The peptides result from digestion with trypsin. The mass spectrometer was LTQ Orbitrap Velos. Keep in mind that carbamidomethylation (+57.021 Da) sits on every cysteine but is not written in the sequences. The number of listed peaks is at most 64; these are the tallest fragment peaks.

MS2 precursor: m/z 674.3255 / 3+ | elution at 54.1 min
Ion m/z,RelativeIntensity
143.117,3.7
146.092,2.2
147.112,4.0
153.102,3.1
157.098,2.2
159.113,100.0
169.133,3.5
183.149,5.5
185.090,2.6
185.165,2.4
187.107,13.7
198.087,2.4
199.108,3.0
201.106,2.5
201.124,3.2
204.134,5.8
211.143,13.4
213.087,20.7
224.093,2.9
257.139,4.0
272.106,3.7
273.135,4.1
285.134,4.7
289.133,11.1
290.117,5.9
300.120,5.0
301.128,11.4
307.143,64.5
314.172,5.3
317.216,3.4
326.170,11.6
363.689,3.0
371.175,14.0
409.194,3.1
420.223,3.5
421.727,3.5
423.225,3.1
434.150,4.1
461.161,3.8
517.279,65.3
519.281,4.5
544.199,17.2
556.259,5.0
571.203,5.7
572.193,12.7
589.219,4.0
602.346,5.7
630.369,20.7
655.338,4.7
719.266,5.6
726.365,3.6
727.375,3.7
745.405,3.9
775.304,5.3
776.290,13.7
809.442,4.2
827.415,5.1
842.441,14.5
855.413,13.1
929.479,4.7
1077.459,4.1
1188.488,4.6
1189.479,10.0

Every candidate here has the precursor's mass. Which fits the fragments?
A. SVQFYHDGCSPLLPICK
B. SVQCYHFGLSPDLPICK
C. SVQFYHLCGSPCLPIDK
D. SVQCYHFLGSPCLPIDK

(B)
For the b and y ions, the match counts are 6 for A, 10 for B, 6 for C and 6 for D.

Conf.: high
Interpreted peaks:
147.112,y1
157.098,internal SP-CO
159.113,a2
183.149,internal LP-CO
185.090,internal SP
187.107,b2
201.124,internal LS
211.143,internal LP
213.087,internal PD
257.139,internal HF-CO
273.135,internal YH-CO
285.134,internal HF
289.133,y2-H2O
290.117,y2-NH3
300.120,internal SPD
301.128,internal YH
307.143,y2
326.170,internal PDL
371.175,internal PIC
420.223,y3
421.727,y7^2
423.225,internal PDLP
461.161,internal CYH
517.279,y4
589.219,internal QCYH
630.369,y5
727.375,y6-H2O
745.405,y6
842.441,y7
929.479,y8